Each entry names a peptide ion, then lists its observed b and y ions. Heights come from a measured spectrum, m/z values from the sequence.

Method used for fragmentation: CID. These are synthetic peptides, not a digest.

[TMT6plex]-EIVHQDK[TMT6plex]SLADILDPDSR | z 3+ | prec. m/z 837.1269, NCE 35
	1018.575 / 100 "b14 2+"
	1019.542 / 37 "y16 2+"
	474.231 / 26 "y4"
	1124.615 / 26 "b16 2+"
	847.978 / 24 "b11 2+"
	815.426 / 21 "y7"
	262.151 / 14 "y2"
	779.936 / 12 "y12 2+"
	951.510 / 10 "b6"
	1201.606 / 8 "y11"
	754.945 / 7 "b9 2+"
	790.464 / 6 "b10 2+"
	904.520 / 6 "b12 2+"
	571.365 / 5 "b3"
	708.424 / 5 "b4"
	472.297 / 4 "b2"
	961.062 / 4 "b13 2+"
	359.213 / 3 "b1"
	970.008 / 3 "y15 2+"
	377.178 / 2 "y3"
	654.887 / 2 "b7 2+"
	698.403 / 2 "b8 2+"
	930.453 / 2 "y8"
	1076.084 / 2 "y17 2+"
	1168.131 / 2 "b17 2+"
	589.258 / 1 "y5"
	702.342 / 1 "y6"
	901.478 / 1 "y14 2+"
	1001.490 / 1 "y9"
	1067.101 / 1 "b15 2+"
	1114.574 / 1 "y10"

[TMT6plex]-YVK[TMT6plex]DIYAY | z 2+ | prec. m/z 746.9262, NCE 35
	482.797 / 100 "b4 2+"
	656.389 / 59 "b7 2+"
	620.871 / 47 "b6 2+"
	539.339 / 27 "b5 2+"
	1100.619 / 5 "y7"
	393.234 / 4 "b1"
	1001.551 / 4 "y6"
	416.182 / 3 "y3"
	492.302 / 3 "b2"
	964.587 / 3 "b4"
	1077.671 / 2 "b5"
	849.560 / 1 "b3"

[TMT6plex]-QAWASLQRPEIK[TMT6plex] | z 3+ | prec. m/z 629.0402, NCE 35
	764.446 / 100 "y11 2+"
	715.455 / 91 "y4"
	585.833 / 67 "b8 2+"
	698.880 / 50 "b10 2+"
	728.927 / 40 "y10 2+"
	489.360 / 36 "y2"
	358.229 / 29 "b1"
	376.276 / 22 "y1"
	755.422 / 22 "b11 2+"
	429.266 / 19 "b2"
	686.382 / 19 "b4"
	600.369 / 16 "y8 2+"
	615.345 / 16 "b3"
	773.414 / 16 "b5"
	1014.557 / 10 "b7"
	886.498 / 9 "b6"
	618.402 / 5 "y3"
	635.888 / 5 "y9 2+"
	436.282 / 3 "y5 2+"
	500.311 / 3 "y6 2+"
	556.853 / 3 "y7 2+"
	871.556 / 3 "y5"
	999.615 / 2 "y6"
	1170.658 / 2 "b8"
	1199.731 / 2 "y8"
	1270.768 / 2 "y9"

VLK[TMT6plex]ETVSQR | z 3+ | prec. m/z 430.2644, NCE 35
	538.817 / 100 "y7 2+"
	489.278 / 66 "y4"
	390.210 / 59 "y3"
	400.758 / 36 "b5 2+"
	590.326 / 33 "y5"
	285.712 / 30 "b3 2+"
	175.119 / 26 "y1"
	213.160 / 24 "b2"
	350.234 / 23 "b4 2+"
	570.418 / 21 "b3"
	595.359 / 15 "y8 2+"
	557.837 / 13 "b8 2+"
	450.292 / 12 "b6 2+"
	719.368 / 11 "y6"
	303.178 / 7 "y2"
	699.460 / 4 "b4"
	295.666 / 3 "y5 2+"
	360.188 / 3 "y6 2+"
	493.808 / 3 "b7 2+"
	245.143 / 2 "y4 2+"

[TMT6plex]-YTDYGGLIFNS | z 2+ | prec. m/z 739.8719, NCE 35
	1112.583 / 100 "b8"
	999.498 / 50 "b7"
	1259.651 / 31 "b9"
	367.161 / 22 "y3"
	707.372 / 12 "y7"
	480.245 / 10 "y4"
	609.308 / 7 "b3"
	772.371 / 7 "b4"
	886.414 / 7 "b6"
	650.351 / 4 "y6"
	829.393 / 4 "b5"
	220.093 / 3 "y2"
	593.329 / 2 "y5"
	870.436 / 2 "y8"
	494.281 / 1 "b2"

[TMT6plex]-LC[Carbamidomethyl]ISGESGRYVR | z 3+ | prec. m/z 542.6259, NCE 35
	369.206 / 100 "y6 2+"
	726.379 / 64 "b11 2+"
	889.465 / 33 "b6"
	503.285 / 31 "b2"
	642.312 / 31 "y11 2+"
	737.405 / 25 "y6"
	595.313 / 20 "b9 2+"
	616.369 / 20 "b3"
	676.845 / 19 "b10 2+"
	703.401 / 17 "b4"
	175.119 / 14 "y1"
	343.254 / 14 "b1"
	760.422 / 14 "b5"
	437.251 / 12 "y3"
	505.754 / 10 "y9 2+"
	562.296 / 8 "y10 2+"
	462.238 / 6 "y8 2+"
	274.187 / 5 "y2"
	433.728 / 4 "y7 2+"
	325.690 / 3 "y5 2+"
	650.373 / 3 "y5"
	297.180 / 2 "y4 2+"
	976.497 / 2 "b7"
	1010.501 / 2 "y9"
	923.469 / 1 "y8"
	1033.519 / 1 "b8"

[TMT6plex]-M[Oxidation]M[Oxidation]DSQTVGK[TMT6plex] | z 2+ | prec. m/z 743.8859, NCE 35
	848.504 / 100 "y6"
	726.300 / 47 "b4"
	639.268 / 39 "b3"
	433.297 / 28 "y2"
	633.413 / 13 "y4"
	1054.475 / 10 "b7"
	376.276 / 9 "y1"
	532.366 / 9 "y3"
	555.787 / 8 "y8 2+"
	377.206 / 6 "b1"
	963.531 / 6 "y7"
	761.472 / 5 "y5"
	854.359 / 5 "b5"
	955.406 / 5 "b6"
	1110.566 / 5 "y8"
	1111.496 / 5 "b8"
	524.241 / 2 "b2"
	482.269 / 1 "y7 2+"

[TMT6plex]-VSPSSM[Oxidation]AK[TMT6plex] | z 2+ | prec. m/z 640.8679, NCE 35
	329.239 / 100 "b1"
	416.271 / 97 "b2"
	952.497 / 78 "y7"
	865.465 / 72 "y6"
	600.355 / 49 "b4"
	594.348 / 29 "y3"
	376.276 / 23 "y1"
	447.313 / 20 "y2"
	687.387 / 12 "b5"
	476.752 / 11 "y7 2+"
	433.236 / 7 "y6 2+"
	768.412 / 7 "y5"
	834.423 / 7 "b6"
	905.460 / 7 "b7"
	681.380 / 6 "y4"
	513.323 / 2 "b3"
	384.710 / 1 "y5 2+"

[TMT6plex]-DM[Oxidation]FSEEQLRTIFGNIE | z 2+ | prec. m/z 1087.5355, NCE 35
	957.467 / 100 "b14 2+"
	1014.009 / 36 "b15 2+"
	1319.695 / 23 "y11"
	345.197 / 22 "b1"
	949.510 / 21 "y8"
	1190.653 / 21 "y10"
	871.935 / 16 "b12 2+"
	984.418 / 16 "b6"
	1535.770 / 15 "y13"
	798.400 / 14 "b11 2+"
	1062.594 / 12 "y9"
	855.376 / 11 "b5"
	900.445 / 11 "b13 2+"
	1448.738 / 11 "y12"
	1829.874 / 10 "y15"
	1682.838 / 9 "y14"
	1112.477 / 8 "b7"
	1225.561 / 7 "b8"
	741.858 / 6 "b10 2+"
	1595.794 / 6 "b11"
	432.209 / 5 "y4"
	724.873 / 5 "y12 2+"
	579.277 / 4 "y5"
	691.335 / 4 "b9 2+"
	692.361 / 4 "y6"
	726.333 / 4 "b4"
	1381.662 / 4 "b9"
	492.233 / 3 "b2"
	639.301 / 3 "b3"
	793.409 / 3 "y7"
	915.441 / 2 "y15 2+"
	1742.862 / 2 "b12"
	1482.710 / 1 "b10"

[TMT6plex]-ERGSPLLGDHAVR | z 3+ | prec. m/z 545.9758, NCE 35
	577.822 / 100 "b9 2+"
	482.283 / 62 "y4"
	646.351 / 15 "b10 2+"
	491.798 / 14 "b7 2+"
	654.332 / 14 "y6"
	681.870 / 13 "b11 2+"
	731.404 / 13 "b12 2+"
	435.256 / 9 "b6 2+"
	520.309 / 8 "b8 2+"
	175.119 / 6 "y1"
	515.314 / 6 "b2"
	639.357 / 6 "y12 2+"
	767.416 / 6 "y7"
	327.670 / 5 "y6 2+"
	330.187 / 5 "b4 2+"
	532.796 / 5 "y10 2+"
	345.224 / 4 "y3"
	384.212 / 4 "y7 2+"
	489.280 / 4 "y9 2+"
	359.213 / 3 "b1"
	597.310 / 3 "y5"
	241.645 / 2 "y4 2+"
	258.161 / 2 "b2 2+"
	274.187 / 2 "y2"
	378.714 / 2 "b5 2+"
	440.754 / 2 "y8 2+"
	659.367 / 2 "b4"
	977.553 / 2 "y9"
	286.671 / 1 "b3 2+"
	299.159 / 1 "y5 2+"
	561.307 / 1 "y11 2+"
	572.335 / 1 "b3"
	756.420 / 1 "b5"
	869.504 / 1 "b6"
	880.500 / 1 "y8"
	1154.637 / 1 "b9"

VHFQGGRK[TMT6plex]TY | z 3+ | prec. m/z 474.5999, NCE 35
	593.333 / 100 "y8 2+"
	237.135 / 11 "b2"
	519.798 / 10 "y7 2+"
	640.387 / 10 "y3"
	384.203 / 6 "b3"
	455.769 / 6 "y6 2+"
	569.283 / 3 "b5"
	661.862 / 2 "y9 2+"
	182.081 / 1 "y1"

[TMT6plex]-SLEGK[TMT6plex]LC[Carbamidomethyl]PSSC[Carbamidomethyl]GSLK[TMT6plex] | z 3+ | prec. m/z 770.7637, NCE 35
	623.865 / 100 "b7 2+"
	1064.561 / 81 "y8"
	715.908 / 39 "b9 2+"
	876.481 / 37 "y12 2+"
	559.329 / 34 "b3"
	543.850 / 33 "b6 2+"
	633.413 / 32 "y4"
	376.276 / 27 "y1"
	487.308 / 27 "b5 2+"
	997.544 / 26 "y14 2+"
	793.444 / 25 "y5"
	880.476 / 25 "y6"
	532.784 / 19 "y8 2+"
	967.508 / 19 "y7"
	759.424 / 18 "b10 2+"
	1224.591 / 17 "y9"
	489.360 / 15 "y2"
	867.950 / 13 "b12 2+"
	911.466 / 13 "b13 2+"
	839.439 / 12 "b11 2+"
	941.002 / 12 "y13 2+"
	430.286 / 11 "b2"
	576.392 / 11 "y3"
	616.350 / 10 "b4"
	973.608 / 10 "b5"
	1246.723 / 10 "b7"
	317.202 / 9 "b1"
	1086.692 / 9 "b6"
	1337.675 / 8 "y10"
	612.799 / 5 "y9 2+"
	672.391 / 5 "b8 2+"
	847.970 / 4 "y11 2+"
	484.258 / 2 "y7 2+"
	669.341 / 2 "y10 2+"
	397.226 / 1 "y5 2+"
	1430.808 / 1 "b9"
	1517.840 / 1 "b10"

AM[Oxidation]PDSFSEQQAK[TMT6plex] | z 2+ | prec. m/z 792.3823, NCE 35
	683.346 / 100 "y10 2+"
	919.505 / 10 "y6"
	447.313 / 7 "y2"
	703.430 / 7 "y4"
	1365.685 / 7 "y10"
	376.276 / 6 "y1"
	575.371 / 5 "y3"
	1066.573 / 4 "y7"
	665.260 / 3 "b6"
	832.473 / 3 "y5"
	1137.452 / 3 "b10"
	1153.605 / 3 "y8"
	1208.489 / 3 "b11"
	756.864 / 2 "y11 2+"
	881.335 / 2 "b8"
	1009.393 / 2 "b9"
	752.292 / 1 "b7"

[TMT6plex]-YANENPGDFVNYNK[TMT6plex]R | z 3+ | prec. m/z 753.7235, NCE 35
	585.335 / 100 "y7 2+"
	1090.500 / 32 "b8"
	821.399 / 21 "b5"
	776.907 / 14 "y11 2+"
	707.356 / 13 "b4"
	719.886 / 12 "y10 2+"
	1043.026 / 12 "b14 2+"
	898.450 / 10 "y13 2+"
	923.526 / 8 "y5"
	933.968 / 8 "y14 2+"
	393.234 / 5 "b1"
	578.314 / 5 "b3"
	1169.663 / 4 "y7"
	405.245 / 3 "y4 2+"
	462.267 / 3 "y5 2+"
	464.271 / 3 "b2"
	646.420 / 3 "y3"
	841.428 / 3 "y12 2+"
	1022.594 / 3 "y6"
	511.801 / 2 "y6 2+"
	642.849 / 2 "y8 2+"
	671.359 / 2 "y9 2+"
	809.483 / 2 "y4"
	975.473 / 2 "b7"
	1237.569 / 2 "b9"
	1438.764 / 2 "y10"
	266.692 / 1 "y2 2+"
	532.377 / 1 "y2"
	918.452 / 1 "b6"
	1284.690 / 1 "y8"